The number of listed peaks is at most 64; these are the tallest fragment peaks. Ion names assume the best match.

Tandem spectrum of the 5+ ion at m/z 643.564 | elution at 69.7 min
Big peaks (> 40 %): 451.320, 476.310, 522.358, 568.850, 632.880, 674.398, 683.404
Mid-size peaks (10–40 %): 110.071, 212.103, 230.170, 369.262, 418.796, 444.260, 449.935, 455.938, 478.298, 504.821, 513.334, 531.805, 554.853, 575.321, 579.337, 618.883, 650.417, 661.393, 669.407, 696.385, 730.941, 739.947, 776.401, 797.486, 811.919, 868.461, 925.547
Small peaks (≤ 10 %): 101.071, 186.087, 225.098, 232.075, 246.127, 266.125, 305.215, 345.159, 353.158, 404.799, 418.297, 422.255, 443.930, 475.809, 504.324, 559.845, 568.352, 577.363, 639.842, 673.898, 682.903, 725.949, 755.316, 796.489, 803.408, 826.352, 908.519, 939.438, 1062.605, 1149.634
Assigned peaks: 451.32 is y1, 522.36 is y2, 650.42 is y3, 797.49 is y4, 925.55 is y5, 1062.61 is y6, 531.81 is y6 2+, 1149.63 is y7, 575.32 is y7 2+, 639.84 is y8 2+, 696.39 is y9 2+, 776.40 is y10 2+, 811.92 is y11 2+, 868.46 is y12 2+, 369.26 is b1 2+, 418.80 is b2 2+, 476.31 is b3 2+, 504.82 is b4 2+, 568.85 is b5 2+, 632.88 is b6 2+, 683.40 is b7 2+, 739.95 is b8 2+, 796.49 is b9 2+, 908.52 is y5-NH3, 803.41 is y11-NH3 2+, 559.85 is b5-H2O 2+, 674.40 is b7-H2O 2+, 730.94 is b8-H2O 2+, 186.09 is int. GQ, 225.10 is int. SH, 232.08 is int. AC[Carbamidomethyl], 266.13 is int. HQ, 345.16 is int. IAC[Carbamidomethyl], 353.16 is int. SHQ, 101.07 is Imm-Q, 110.07 is Imm-H, 305.22 is cleaved tag
Putative peptide: [TMTpro]-K[TMTpro]VDGQQTIIAC[Carbamidomethyl]IESHQFQAK[TMTpro] [very strong, 99%]
Modified residues: a TMTpro tag on the N-terminus, a TMTpro tag on K1, carbamidomethylation on C11 and a TMTpro tag on K20
Cleavages seen: 19 of 19
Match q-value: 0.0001
Organism: Mus musculus
Order not shown by the fragments: none

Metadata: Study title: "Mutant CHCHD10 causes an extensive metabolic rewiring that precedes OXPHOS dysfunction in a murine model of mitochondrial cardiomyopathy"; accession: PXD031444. The sample analysed here came from Mus musculus. Sample details: material: heart. Protease for the digest: trypsin. Spectra were acquired by HCD fragmentation; the instrument was Orbitrap Fusion Lumos.